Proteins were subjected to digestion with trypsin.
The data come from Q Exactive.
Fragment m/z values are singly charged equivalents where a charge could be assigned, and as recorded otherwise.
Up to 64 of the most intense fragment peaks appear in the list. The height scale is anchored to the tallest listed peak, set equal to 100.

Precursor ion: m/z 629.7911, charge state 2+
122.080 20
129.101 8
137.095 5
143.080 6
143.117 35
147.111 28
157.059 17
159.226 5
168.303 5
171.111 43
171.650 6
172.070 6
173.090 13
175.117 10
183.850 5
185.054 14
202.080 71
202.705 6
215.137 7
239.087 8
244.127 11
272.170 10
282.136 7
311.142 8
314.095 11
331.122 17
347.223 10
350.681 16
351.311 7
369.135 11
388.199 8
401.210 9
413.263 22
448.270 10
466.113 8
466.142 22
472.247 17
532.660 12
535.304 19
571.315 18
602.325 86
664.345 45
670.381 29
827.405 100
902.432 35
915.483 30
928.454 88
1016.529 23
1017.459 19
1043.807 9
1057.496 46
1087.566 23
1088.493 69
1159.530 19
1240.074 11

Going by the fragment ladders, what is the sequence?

For precursor m/z 629.7911 and charge 2+: neutral mass 1257.568 Da.

y series read C-terminus first; origin at water plus a proton (19.018):
y1 147.111: +128.093 = K
y3 347.223: +200.112 = tentatively L/I + S, or T + V, order unknown
y4 448.270: +101.047 = T
y5 535.304: +87.034 = S
y6 664.345: +129.041 = E
y7 827.405: +163.060 = Y
y8 928.454: +101.049 = T
y9 1057.496: +129.042 = E
Last y ion to MH+: 201.08 = tentatively N + S, order unknown

b series | from N-terminus | start H+ (1.007):
b2 202.080: +201.073 = tentatively N + S, order unknown
b3 331.122: +129.042 = E

Combined: <201.073>ETYEST<200.112>K. These steps give only the mass of each gap.

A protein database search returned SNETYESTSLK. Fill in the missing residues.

Gap 201.073 -> SN (201.075)
Gap 200.112 -> SL (200.116)
Peptide mass: 1257.572 Da (calculated).

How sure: near certain
Ions assigned: 147.111 = y1; 347.223 = y3; 448.270 = y4; 535.304 = y5; 664.345 = y6; 827.405 = y7; 928.454 = y8; 1057.496 = y9; 202.080 = b2; 331.122 = b3; 129.101 = y1-H2O; 185.054 = b2-NH3; 314.095 = b3-NH3